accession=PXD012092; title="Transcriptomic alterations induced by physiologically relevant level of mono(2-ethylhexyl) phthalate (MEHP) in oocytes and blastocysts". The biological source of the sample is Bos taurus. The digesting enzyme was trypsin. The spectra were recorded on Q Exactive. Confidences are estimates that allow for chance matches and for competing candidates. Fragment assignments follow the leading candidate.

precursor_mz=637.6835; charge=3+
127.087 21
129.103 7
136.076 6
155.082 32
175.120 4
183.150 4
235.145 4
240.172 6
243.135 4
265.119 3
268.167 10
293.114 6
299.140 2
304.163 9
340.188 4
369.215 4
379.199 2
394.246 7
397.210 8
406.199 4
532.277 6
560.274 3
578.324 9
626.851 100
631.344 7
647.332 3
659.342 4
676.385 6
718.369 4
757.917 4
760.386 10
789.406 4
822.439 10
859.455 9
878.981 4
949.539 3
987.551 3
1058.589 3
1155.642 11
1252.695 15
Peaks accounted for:
  626.851 y11 2+
  155.082 b2
  127.087 a2
  1252.695 y11
  1155.642 y10
  822.439 y14 2+
  268.167 b3
  760.386 y6
  578.324 y10 2+
  859.455 y7
  304.163 y2
  397.210 b4
  631.344 y5
  394.246 internal-PPAK
  676.385 y12 2+
  240.172 a3
  293.114 internal-EY
  136.076 imm Y
  532.277 y4
  369.215 a4
  406.199 internal-LEY
  175.120 y1
  878.981 y15 2+
  757.917 y13 2+
  340.188 internal-PLE
  659.342 b6
  243.135 internal-LE
  1058.589 y9
  987.551 y8
  265.119 internal-EY-CO
  560.274 b5
  379.199 b4-H2O
Rank 1: GPLEYVPPAKVEVVEER
Match confidence: almost certain, 99%
Theoretical neutral mass: 1910.0149 Da | Explained intensity: 92% | Bond coverage: 14 of 16 | Source protein: Major vault protein (MVP, Q3SYU9) | Protein positions: 361-377 | Precursor neutral mass: 1910.029 Da | Stretches of unproven order: G1-P2, V14-E15